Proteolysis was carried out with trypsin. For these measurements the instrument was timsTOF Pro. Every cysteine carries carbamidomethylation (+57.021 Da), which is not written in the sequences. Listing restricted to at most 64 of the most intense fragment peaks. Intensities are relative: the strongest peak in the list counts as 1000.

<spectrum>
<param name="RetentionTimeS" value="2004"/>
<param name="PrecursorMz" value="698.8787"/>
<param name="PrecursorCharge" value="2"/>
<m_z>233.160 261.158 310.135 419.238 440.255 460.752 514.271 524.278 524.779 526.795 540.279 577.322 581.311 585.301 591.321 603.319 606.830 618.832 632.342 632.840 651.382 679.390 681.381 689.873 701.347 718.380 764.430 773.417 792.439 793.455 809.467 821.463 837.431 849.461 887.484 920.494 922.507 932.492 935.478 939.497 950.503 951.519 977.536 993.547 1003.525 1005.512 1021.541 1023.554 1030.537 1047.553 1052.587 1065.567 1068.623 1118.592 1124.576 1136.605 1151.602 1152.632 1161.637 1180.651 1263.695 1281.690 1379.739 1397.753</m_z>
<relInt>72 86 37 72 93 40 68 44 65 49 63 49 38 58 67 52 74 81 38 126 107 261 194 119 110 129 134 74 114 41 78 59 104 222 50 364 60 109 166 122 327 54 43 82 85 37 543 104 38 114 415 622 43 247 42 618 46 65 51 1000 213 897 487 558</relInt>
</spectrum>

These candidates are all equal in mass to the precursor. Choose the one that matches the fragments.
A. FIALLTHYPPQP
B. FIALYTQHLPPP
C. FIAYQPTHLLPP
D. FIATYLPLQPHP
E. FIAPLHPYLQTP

Option E, FIAPLHPYLQTP. How many b and y ions match? 5 for A, 4 for B, 4 for C, 5 for D and 10 for E.

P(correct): 99%
Labelled peaks:
- 1180.65: b_10
- 1281.69: b_11
- 1065.57: y_9
- 1136.61: y_10
- 1052.59: b_9
- 950.50: y_8-H2O
- 679.39: b_6
- 1118.59: y_10-H2O
- 1263.70: b_11-H2O
- 718.38: y_6
- 632.84: b_11-NH3^2
- 939.50: b_8
- 689.87: prec-H2O^2
- 1047.55: y_9-H2O
- 701.35: y_6-NH3
- 261.16: b_2
- 419.24: int APLH
- 233.16: a_2
- 524.78: y_9-NH3^2
- 526.80: b_9^2
- 524.28: y_9-H2O^2
- 632.34: b_11-H2O^2